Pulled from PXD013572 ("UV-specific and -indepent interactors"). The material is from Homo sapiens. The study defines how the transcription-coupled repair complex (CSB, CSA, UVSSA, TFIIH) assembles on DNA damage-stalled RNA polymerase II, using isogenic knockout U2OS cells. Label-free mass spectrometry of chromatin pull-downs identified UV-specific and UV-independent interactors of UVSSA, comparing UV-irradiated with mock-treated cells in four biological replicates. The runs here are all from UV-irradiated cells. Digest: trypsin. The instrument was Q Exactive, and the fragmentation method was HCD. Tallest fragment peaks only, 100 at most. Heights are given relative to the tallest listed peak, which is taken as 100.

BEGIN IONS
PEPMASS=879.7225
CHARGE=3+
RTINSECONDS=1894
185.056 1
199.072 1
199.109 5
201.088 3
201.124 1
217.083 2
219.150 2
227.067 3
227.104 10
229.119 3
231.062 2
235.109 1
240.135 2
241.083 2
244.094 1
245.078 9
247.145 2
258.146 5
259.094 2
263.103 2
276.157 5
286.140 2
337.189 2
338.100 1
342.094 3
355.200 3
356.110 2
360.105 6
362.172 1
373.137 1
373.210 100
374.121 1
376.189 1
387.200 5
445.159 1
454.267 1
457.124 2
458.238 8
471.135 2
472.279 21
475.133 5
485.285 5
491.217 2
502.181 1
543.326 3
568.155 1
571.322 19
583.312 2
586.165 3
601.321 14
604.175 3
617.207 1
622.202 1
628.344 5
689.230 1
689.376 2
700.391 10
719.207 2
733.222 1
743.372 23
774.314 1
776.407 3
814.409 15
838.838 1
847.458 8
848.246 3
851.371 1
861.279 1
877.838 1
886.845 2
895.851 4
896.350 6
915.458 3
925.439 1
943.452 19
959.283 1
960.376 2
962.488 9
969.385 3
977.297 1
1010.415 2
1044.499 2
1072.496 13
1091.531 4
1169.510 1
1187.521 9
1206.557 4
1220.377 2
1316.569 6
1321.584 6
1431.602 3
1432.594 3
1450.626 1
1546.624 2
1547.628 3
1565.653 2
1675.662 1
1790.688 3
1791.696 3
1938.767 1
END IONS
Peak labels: internal PE-CO 199.109, internal EA 201.088, internal VE-CO 201.124, internal ED-CO 217.083, internal FV-CO 219.150, internal ED-H2O 227.067, internal PE 227.104, internal VE 229.119, internal DD 231.062, internal DF-CO 235.109, internal EE-H2O 241.083, internal GDA 244.094, internal ED 245.078, internal FV 247.145, y2-H2O 258.146, internal EE 259.094, internal DF 263.103, y2 276.157, internal LGD 286.140, internal DED-H2O 342.094, y3-H2O 355.200, internal EED-H2O 356.110, internal DED 360.105, internal DFV 362.172, internal GDAE 373.137, y3 373.210, internal EED 374.121, internal FVE 376.189, b3 387.200, internal DAEE 445.159, y4-H2O 454.267, b4 458.238, y4 472.279, internal DEDD 475.133, internal EDFV 491.217, a5 543.326, b5 571.322, y5-H2O 583.312, y5 601.321, b6 628.344, y6 700.391, b7 743.372, b8 814.409, y7 847.458, b16-H2O++ 886.845, b16++ 895.851, b16++ isotope 896.350, a9 915.458, b9-H2O 925.439, b9 943.452, b17-H2O++ 960.376, y8 962.488, b17++ 969.385, a10 1044.499, b10 1072.496, y9 1091.531, b11-H2O 1169.510, b11 1187.521, y10 1206.557, b12 1316.569, y11 1321.584, b13 1431.602, b13 isotope 1432.594, y12 1450.626, b14 1546.624, b14 isotope 1547.628, y13 1565.653, b15 1675.662, b16 1790.688, b16 isotope 1791.696
Plausible peptides:
  RTEALGDAEEDEDDEDFVEVPEK [high, 99%]
Chemical formula: C109H165N27O49
Calculated monoisotopic mass: 2636.1249 Da
Protein match: UV-stimulated scaffold protein A (UVSSA, Q2YD98)
Location: 392-414
Observed mass: 2636.146 Da